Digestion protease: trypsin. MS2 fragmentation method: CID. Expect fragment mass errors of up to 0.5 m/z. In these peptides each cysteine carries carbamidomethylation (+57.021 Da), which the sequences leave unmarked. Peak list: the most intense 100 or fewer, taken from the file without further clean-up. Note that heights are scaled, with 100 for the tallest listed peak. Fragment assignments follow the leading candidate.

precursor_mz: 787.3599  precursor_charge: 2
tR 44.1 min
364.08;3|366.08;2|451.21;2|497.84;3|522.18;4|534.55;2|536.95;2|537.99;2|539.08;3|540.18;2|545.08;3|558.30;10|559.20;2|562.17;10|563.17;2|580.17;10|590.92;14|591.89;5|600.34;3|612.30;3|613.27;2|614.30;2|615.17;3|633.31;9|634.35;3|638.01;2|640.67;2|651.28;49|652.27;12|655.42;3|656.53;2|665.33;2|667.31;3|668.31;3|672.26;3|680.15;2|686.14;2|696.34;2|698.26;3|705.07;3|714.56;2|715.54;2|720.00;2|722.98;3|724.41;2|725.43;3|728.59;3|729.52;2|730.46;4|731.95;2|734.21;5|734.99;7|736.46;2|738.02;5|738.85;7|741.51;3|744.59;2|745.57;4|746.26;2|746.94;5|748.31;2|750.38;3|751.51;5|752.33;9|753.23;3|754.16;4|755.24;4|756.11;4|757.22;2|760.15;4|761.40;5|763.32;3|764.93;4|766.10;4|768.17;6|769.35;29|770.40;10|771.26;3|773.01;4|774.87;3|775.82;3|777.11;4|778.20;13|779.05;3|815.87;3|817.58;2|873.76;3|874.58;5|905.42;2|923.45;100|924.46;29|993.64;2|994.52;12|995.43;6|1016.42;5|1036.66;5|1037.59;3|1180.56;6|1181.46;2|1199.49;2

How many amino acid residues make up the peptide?
Length: 16 residues.

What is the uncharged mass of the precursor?
1572.705 Da = 2 × (m/z − 1.00728).

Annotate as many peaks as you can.
923.45 y10
651.28 b6
924.46 y10 isotope
778.20 precursor-H2O 2+
652.27 b6 isotope
994.52 y11
580.17 b5
558.30 y6
562.17 b5-H2O
633.31 b6-H2O
995.43 y11 isotope
1016.42 b10
672.26 y7
634.35 b6-H2O isotope
364.08 b3
563.17 b5-H2O isotope
748.31 b7
559.20 y6 isotope
451.21 b4
905.42 y10-H2O

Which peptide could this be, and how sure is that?
[+42.0106]-SSFSEAPPGNPDAGAK 99%

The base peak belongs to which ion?
Ion y10 is the peak at m/z 923.45: the last 10 residues (PPGNPDAGAK), charge 1+.